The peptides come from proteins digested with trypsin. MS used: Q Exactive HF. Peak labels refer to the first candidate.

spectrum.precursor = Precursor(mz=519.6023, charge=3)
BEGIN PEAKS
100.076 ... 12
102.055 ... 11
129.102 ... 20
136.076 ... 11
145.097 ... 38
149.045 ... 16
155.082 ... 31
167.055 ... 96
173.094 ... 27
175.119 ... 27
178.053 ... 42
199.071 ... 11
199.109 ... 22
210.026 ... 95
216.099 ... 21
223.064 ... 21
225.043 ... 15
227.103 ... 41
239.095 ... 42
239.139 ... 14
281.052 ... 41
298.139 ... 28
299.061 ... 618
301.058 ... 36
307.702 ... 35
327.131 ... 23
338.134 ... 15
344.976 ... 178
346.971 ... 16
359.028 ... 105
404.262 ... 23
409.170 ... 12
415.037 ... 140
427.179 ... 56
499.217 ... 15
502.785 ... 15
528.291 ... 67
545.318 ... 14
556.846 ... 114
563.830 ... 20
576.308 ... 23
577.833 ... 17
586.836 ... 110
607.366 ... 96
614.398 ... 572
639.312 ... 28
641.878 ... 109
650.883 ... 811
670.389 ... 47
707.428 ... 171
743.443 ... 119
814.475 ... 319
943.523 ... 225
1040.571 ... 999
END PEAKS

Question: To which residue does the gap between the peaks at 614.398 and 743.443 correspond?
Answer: The gap comes to 129.045. The residue that fits is glutamate (E), residue mass 129.043.

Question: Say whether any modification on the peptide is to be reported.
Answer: No modification to report.

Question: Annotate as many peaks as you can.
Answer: {"y1": 175.119, "y3": 404.262, "y5": 614.398, "y5^2+": 307.702, "y6": 743.443, "y7": 814.475, "y8": 943.523, "y9": 1040.571, "b2": 173.094, "y10-H2O^2+": 576.308, "b2-H2O": 155.082, "b6-H2O": 499.217, "a2": 145.097, "int EP-CO": 199.109, "int AGS": 216.099, "int EP": 227.103, "int PEA": 298.139, "int EPEA": 427.179, "immonium E": 102.055}

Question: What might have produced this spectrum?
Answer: ATAGSEPEAEPLTKR (near certain, 99%)

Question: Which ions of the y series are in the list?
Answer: y1, y3, y5, y6, y7, y8 and y9.

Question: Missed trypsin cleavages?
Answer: 1; cleavage was missed after K14.

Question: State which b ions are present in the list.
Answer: b2.

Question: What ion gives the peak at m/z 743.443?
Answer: m/z 743.443 is identified as y6, representing the last 6 residues (EPLTKR), charge 1+.